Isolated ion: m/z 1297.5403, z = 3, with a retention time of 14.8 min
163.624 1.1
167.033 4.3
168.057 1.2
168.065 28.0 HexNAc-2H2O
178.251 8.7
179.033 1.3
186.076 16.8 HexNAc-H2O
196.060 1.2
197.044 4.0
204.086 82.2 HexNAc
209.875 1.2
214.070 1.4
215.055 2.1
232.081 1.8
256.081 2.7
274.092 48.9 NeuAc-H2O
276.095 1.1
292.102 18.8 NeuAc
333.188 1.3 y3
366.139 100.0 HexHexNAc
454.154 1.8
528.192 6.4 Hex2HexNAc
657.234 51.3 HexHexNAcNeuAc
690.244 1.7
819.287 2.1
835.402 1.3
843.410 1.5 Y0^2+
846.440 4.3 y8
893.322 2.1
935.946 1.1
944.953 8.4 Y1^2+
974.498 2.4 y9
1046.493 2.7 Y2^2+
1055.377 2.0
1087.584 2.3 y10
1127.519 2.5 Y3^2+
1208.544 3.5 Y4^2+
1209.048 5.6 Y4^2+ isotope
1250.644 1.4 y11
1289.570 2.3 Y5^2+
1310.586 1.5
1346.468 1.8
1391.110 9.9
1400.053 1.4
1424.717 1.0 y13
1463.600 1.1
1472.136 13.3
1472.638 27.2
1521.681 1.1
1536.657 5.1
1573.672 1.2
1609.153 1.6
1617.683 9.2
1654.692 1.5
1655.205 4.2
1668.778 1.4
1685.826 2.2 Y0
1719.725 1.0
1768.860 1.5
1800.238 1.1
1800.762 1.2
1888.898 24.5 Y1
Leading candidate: FN(+2204.77)SSYLQGTNQITGR
Estimated confidence: high
Modified residues: an N-glycan of composition HexNAc4Hex5NeuAc2 on N2
Chemical formula: C156H248N28O86
Calculated monoisotopic mass: 3889.5893 Da
Precursor error: +2.5 ppm
Share of listed intensity explained: 76%
Species: Homo sapiens
Order taken from the database: F1-N2, G8-I12, T13-R15

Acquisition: Origin (species): Homo sapiens. Conditions of this sample: material: blood plasma IgG; clinical group: healthy control. Proteins were proteolysed with trypsin. These are HCD spectra acquired on Orbitrap Fusion Lumos.